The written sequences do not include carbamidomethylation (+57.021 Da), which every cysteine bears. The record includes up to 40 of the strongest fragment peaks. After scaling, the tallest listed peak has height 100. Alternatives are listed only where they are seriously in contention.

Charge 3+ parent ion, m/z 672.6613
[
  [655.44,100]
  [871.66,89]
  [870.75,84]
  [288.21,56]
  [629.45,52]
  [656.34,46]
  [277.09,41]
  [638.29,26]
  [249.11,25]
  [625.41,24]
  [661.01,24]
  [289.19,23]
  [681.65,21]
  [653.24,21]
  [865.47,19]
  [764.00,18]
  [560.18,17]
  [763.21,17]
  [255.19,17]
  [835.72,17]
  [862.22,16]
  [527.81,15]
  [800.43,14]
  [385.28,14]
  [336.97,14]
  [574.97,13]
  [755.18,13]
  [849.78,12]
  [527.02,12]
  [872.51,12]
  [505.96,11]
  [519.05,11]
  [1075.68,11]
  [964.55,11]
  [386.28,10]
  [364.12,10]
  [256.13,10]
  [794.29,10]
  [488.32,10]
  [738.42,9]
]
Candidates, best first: {"FESQYPIVTEQPSAEIR with a sodium ion in place of a proton (+21.982 Da) (unlocalised)": 0.90}
Taxon: Saccharomyces cerevisiae
Interpreted peaks:
- 288.21: y2
- 488.32: y4
- 336.97: y6++
- 800.43: y7
- 527.02: y9++
- 681.65: y12++
- 763.21: y13++
- 870.75: y15++
- 277.09: b2
- 364.12: b3
- 865.47: b7
- 964.55: b8
- 638.29: b5-NH3
- 249.11: a2
- 655.44: b5 or y6-NH3

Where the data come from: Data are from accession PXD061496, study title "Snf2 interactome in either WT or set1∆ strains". The sample under study is from Saccharomyces cerevisiae. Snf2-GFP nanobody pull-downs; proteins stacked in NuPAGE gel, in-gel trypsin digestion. The sample: material: Snf2-GFP affinity purification; extract: GFP nanobody pull-down, in-gel trypsin digest. Enzyme used for proteolysis: trypsin. Instrument = Orbitrap Fusion. Fragment m/z values are accurate only to about 0.5.